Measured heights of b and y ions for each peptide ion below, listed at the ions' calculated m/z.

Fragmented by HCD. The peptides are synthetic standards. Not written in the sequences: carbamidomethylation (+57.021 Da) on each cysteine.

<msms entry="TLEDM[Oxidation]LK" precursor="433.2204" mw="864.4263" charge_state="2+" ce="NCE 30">
<mzs>147.113 215.139 260.197 382.697 407.232 522.259 651.302 764.386</mzs>
<intensities>16 29 7 5 10 21 100 15</intensities>
<ion>"y1" "b2" "y2" "y6^2" "y3" "y4" "y5" "y6"</ion>
</msms>

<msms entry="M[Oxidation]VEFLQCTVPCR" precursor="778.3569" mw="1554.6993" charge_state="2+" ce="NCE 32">
<mzs>175.119 247.111 376.154 432.202 523.222 531.271 632.318 636.306 792.349 920.408 1033.492 1180.560 1309.603</mzs>
<intensities>19 41 45 100 10 14 13 7 35 53 34 39 35</intensities>
<ion>"y1" "b2" "b3" "y3" "b4" "y4" "y5" "b5" "y6" "y7" "y8" "y9" "y10"</ion>
</msms>

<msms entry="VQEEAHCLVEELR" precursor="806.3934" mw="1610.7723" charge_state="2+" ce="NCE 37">
<mzs>175.119 228.134 288.203 357.177 417.246 484.219 486.219 528.269 546.288 557.257 563.787 628.309 645.357 692.830 694.315 756.859 758.441 854.346 918.471 967.430 1055.530 1066.499 1126.567 1195.541 1255.610 1324.584 1384.653 1512.711</mzs>
<intensities>33 50 62 19 21 2 6 30 26 3 6 5 29 7 10 4 44 9 100 6 67 4 41 3 24 2 39 2</intensities>
<ion>"y1" "b2" "y2" "b3" "y3" "b8^2" "b4" "y8^2" "y4" "b5" "y9^2" "y10^2" "y5" "y11^2" "b6" "y12^2" "y6" "b7" "y7" "b8" "y8" "b9" "y9" "b10" "y10" "b11" "y11" "y12"</ion>
</msms>

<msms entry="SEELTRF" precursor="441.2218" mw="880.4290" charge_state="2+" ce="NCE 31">
<mzs>166.086 217.082 268.663 322.187 346.124 423.235 536.319 665.362 794.404</mzs>
<intensities>4 41 2 7 7 31 43 100 6</intensities>
<ion>"y1" "b2" "y4^2" "y2" "b3" "y3" "y4" "y5" "y6"</ion>
</msms>

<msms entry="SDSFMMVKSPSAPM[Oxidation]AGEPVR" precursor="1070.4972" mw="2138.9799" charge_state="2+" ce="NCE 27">
<mzs>175.119 557.304 568.207 671.843 699.248 721.377 786.897 798.316 852.417 872.429 925.952 926.411 943.467 969.468 1013.443 1127.551 1214.583 1342.678 1441.747 1572.787</mzs>
<intensities>11 7 21 13 42 14 8 35 10 20 8 10 7 27 55 100 91 61 16 10</intensities>
<ion>"y1" "y5" "b5" "y13^2" "b6" "y14^2" "y15^2" "b7" "y16^2" "y8" "y17^2" "b8" "y9" "y18^2" "b9" "y11" "y12" "y13" "y14" "y15"</ion>
</msms>

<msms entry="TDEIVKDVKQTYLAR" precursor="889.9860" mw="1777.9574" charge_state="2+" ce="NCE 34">
<mzs>175.119 217.082 246.156 346.124 359.240 440.256 459.209 489.790 522.303 547.304 558.277 611.351 623.351 660.885 717.427 751.410 781.949 801.399 839.462 879.505 900.467 978.573 1093.600 1221.695 1320.763 1433.848</mzs>
<intensities>11 35 4 100 3 1 32 2 4 3 5 22 11 16 11 20 13 12 4 31 5 34 62 61 36 3</intensities>
<ion>"y1" "b2" "y2" "b3" "y3" "y7^2" "b4" "y8^2" "y4" "y9^2" "b5" "y10^2" "y5" "y11^2" "y12^2" "y6" "y13^2" "b7" "y14^2" "y7" "b8" "y8" "y9" "y10" "y11" "y12"</ion>
</msms>